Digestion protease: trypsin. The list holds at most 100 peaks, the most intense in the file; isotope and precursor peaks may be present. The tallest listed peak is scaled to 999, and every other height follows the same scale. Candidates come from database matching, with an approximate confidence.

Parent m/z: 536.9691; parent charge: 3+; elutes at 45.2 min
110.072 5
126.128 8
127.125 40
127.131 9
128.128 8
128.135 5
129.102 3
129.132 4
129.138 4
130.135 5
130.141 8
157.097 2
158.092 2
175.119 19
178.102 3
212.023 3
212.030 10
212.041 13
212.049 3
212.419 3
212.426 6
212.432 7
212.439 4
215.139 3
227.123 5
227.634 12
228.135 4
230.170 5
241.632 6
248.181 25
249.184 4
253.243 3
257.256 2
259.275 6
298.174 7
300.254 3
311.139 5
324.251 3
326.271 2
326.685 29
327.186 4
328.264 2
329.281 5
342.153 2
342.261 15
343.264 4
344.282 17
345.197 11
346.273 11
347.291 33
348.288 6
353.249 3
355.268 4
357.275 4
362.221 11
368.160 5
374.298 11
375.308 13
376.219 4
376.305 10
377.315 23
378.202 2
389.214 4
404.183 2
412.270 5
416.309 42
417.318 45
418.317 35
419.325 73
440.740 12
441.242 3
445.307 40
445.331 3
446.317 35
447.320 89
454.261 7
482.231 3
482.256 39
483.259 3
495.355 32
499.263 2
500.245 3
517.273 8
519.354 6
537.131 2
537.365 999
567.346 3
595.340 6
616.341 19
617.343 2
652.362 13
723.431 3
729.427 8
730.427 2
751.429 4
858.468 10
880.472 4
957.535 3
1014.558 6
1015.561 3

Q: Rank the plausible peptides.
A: [TMT6plex]-DHLGVEIVQVDR
Confidence: 99%

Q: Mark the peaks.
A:
110.072	imm(H)
126.128	reporter
127.125	reporter
127.131	reporter
128.128	reporter
128.135	reporter
129.132	reporter
129.138	reporter
130.135	reporter
130.141	reporter
158.092	y1-17
175.119	y1
230.170	cleaved tag
241.632	b2(2+)
298.174	b3(2+)
326.685	b4(2+)
327.186	b4(2+)+i
345.197	b1
376.219	b5(2+)
389.214	y3
440.740	b6(2+)
441.242	b6(2+)+i
454.261	a2
482.256	b2
483.259	b2+i
499.263	y4-18
500.245	y4-17
517.273	y4
567.346	a3
595.340	b3
616.341	y5
617.343	y5+i
652.362	b4
723.431	a5
729.427	y6
730.427	y6+i
751.429	b5
858.468	y7
880.472	b6
957.535	y8
1014.558	y9
1015.561	y9+i

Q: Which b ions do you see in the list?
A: b1, b2, b3, b4, b5 and b6.

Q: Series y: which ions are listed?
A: y1, y3, y4, y5, y6, y7, y8 and y9.

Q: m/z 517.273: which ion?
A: It is y4 at m/z 517.273: the last 4 residues (QVDR), charge 1+.